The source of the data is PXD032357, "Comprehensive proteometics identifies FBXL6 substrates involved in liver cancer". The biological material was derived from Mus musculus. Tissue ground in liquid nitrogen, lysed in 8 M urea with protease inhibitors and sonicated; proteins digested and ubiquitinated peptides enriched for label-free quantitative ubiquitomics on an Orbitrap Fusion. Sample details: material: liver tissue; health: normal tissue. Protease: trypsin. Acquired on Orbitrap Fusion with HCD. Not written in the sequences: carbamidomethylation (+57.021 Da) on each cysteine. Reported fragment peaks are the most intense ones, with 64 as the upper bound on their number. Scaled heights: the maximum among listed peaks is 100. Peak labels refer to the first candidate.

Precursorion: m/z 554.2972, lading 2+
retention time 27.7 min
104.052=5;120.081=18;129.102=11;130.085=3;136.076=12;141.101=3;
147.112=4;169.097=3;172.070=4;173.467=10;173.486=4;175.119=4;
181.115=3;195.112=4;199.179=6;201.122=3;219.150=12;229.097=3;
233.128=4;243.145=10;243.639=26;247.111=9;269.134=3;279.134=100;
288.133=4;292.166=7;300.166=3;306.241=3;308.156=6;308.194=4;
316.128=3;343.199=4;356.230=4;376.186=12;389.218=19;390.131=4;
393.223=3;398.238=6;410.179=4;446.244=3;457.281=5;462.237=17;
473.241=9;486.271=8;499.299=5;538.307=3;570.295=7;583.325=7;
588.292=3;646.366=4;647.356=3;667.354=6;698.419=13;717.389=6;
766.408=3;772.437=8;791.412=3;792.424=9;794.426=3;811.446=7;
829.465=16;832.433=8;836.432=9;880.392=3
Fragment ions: y(2) = 279.134, y(3) = 410.179, b(2) = 356.230, b(3) = 457.281, b(5) = 698.419, b(6) = 829.465, b(6)-H2O = 811.446, TLQ internal = 343.199, immonium M = 104.052, immonium Y = 136.076
Best match: K[+114.0429]LTLQMPY
Probability correct: 95%
Lower-ranked matches: nothing close
Mods: a diglycine remnant of ubiquitin on K1; Molecular formula: C50H82N12O14S; Precursor mass error: +0.4 ppm; Organism: Mus musculus; Observed mass: 1106.580 Da